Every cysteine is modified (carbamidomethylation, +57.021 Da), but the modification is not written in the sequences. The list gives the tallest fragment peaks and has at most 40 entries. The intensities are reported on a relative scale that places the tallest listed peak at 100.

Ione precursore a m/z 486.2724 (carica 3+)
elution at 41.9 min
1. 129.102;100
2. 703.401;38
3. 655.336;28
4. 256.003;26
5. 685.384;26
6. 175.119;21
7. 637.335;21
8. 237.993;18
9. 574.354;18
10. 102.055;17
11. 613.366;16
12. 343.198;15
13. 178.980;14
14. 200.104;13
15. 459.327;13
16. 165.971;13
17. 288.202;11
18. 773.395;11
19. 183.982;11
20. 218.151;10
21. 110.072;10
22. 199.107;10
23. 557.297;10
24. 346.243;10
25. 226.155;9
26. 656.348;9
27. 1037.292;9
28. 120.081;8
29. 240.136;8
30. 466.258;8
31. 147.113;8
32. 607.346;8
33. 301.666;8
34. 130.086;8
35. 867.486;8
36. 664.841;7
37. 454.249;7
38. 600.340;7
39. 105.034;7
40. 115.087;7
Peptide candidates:
1. TPKGPSSVEDIKAK - 0.99
Modifications: none
Error: +1.4 ppm
Cleavages seen: 8 of 13
Neutral mass: 1455.795 Da
Residues whose order the peaks leave open: T1-P2, K3-S7
Identified fragments: y1-H2O 129.102 | y6 703.401 | b7 655.336 | y6-H2O 685.384 | b7-H2O 637.335 | y5 574.354 | imm(E) 102.055 | y6-H2O²⁺ 343.198 | y4 459.327 | y2 218.151 | b2 199.107 | y11-NH3²⁺ 557.297 | y3 346.243 | y1 147.113 | y1-NH3 130.086

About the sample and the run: Species in the dataset: Homo sapiens and Mus musculus. Digestion: trypsin. These spectra were measured on Q Exactive.